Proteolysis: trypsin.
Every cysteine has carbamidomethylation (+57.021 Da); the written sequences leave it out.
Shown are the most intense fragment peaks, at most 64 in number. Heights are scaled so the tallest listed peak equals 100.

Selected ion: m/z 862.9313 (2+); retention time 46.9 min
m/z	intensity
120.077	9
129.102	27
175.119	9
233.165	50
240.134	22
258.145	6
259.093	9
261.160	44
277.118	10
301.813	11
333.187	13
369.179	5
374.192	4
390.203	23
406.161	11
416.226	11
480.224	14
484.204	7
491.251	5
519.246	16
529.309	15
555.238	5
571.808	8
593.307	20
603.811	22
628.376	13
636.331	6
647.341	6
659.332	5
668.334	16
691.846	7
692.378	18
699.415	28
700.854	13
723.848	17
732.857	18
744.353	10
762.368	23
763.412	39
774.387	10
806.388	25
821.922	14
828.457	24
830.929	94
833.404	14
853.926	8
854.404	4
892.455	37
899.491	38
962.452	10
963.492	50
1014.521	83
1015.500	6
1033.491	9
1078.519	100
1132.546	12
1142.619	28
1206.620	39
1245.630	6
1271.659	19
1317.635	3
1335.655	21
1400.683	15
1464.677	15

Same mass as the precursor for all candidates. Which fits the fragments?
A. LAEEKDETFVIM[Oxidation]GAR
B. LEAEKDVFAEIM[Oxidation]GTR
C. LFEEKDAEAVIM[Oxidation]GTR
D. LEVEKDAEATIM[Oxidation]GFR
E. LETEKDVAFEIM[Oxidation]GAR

It is C, LFEEKDAEAVIM[Oxidation]GTR. Matching b and y ions: 2 for A, 7 for B, 25 for C, 2 for D and 2 for E.

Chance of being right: 0.99
Fragment ions: 175.119 = y1 | 233.165 = a2 | 240.134 = int. EK-H2O | 258.145 = int. EK | 259.093 = int. EE | 261.160 = b2 | 277.118 = int. FE | 333.187 = y3 | 390.203 = b3 | 406.161 = int. FEE | 416.226 = y4-CH4SO | 480.224 = y4 | 491.251 = a4 | 519.246 = b4 | 529.309 = y5-CH4SO | 571.808 = y11-CH4SO 2+ | 593.307 = y5 | 603.811 = y11 2+ | 628.376 = y6-CH4SO | 636.331 = y12-CH4SO 2+ | 647.341 = b5 | 659.332 = y12-H2O 2+ | 668.334 = y12 2+ | 692.378 = y6 | 699.415 = y7-CH4SO | 700.854 = y13-CH4SO 2+ | 723.848 = y13-H2O 2+ | 732.857 = y13 2+ | 744.353 = b6-H2O | 762.368 = b6 | 763.412 = y7 | 774.387 = y14-CH4SO 2+ | 806.388 = y14 2+ | 828.457 = y8-CH4SO | 830.929 = precursor-CH4SO 2+ | 833.404 = b7 | 853.926 = precursor-H2O 2+ | 892.455 = y8 | 899.491 = y9-CH4SO | 962.452 = b8 | 963.492 = y9 | 1014.521 = y10-CH4SO | 1033.491 = b9 | 1078.519 = y10 | 1132.546 = b10 | 1142.619 = y11-CH4SO | 1206.620 = y11 | 1245.630 = b11 | 1271.659 = y12-CH4SO | 1317.635 = y12-H2O | 1335.655 = y12